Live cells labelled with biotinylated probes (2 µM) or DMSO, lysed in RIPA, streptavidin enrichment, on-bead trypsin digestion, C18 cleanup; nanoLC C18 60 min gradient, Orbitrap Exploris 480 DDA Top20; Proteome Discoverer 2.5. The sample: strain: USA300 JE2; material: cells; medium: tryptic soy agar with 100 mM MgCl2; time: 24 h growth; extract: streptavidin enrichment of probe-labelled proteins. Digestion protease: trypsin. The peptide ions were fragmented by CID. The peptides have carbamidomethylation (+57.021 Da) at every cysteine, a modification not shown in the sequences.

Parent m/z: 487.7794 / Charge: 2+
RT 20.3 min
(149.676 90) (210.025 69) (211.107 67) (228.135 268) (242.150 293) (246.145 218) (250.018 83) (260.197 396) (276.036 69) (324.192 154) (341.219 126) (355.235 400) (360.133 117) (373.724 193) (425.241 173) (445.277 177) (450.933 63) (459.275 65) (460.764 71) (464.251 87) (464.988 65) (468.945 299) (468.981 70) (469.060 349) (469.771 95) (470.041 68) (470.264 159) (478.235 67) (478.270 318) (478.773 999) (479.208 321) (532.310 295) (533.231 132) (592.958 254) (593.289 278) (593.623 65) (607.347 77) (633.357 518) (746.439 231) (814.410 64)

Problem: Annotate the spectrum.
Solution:
  445.28 y4
  532.31 y5
  633.36 y6
  746.44 y7
  373.72 y7²⁺
  211.11 b2-H2O
  324.19 b3-H2O
  425.24 b4-H2O
  478.77 prec-H2O²⁺

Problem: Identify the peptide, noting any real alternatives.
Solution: EVITSLNAK
Reliability: 99%
Other contenders: none found

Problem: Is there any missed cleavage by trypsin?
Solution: No missed sites.

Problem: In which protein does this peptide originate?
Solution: Nucleotide pyrophosphohydrolase (D7S40_13900, A0A641A3B1), residues 314 to 322 (shared; other genes: 12).

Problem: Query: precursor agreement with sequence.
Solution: theoretical_mz=487.7795; error=-0.2 ppm.